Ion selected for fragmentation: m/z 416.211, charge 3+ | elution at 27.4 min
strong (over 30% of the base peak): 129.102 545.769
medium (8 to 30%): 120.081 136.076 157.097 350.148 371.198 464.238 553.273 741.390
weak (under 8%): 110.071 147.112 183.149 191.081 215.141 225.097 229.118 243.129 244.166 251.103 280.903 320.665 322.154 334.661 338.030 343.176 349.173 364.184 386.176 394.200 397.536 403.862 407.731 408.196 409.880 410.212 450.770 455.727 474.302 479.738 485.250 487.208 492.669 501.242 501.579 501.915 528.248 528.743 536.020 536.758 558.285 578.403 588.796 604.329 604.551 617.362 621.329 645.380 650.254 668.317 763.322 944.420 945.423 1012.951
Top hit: GVYWHSELQK, near certain
Cleavages seen: 5 of 9
Residues whose order the peaks leave open: G1-V2, S6-Q9
Identified fragments: 147.11 y1, 604.33 y5, 741.39 y6, 371.20 y6^2+, 464.24 y7^2+, 545.77 y8^2+, 364.18 y8^3+, 157.10 b2, 322.15 b5^2+, 455.73 y7-NH3^2+, 129.10 a2, 410.21 parent-H2O^3+, 225.10 int HS, 350.15 int YW, 487.21 int YWH, 110.07 H immonium, 136.08 Y immonium

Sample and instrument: How were the ions fragmented? By HCD. The peptides are synthetic standards.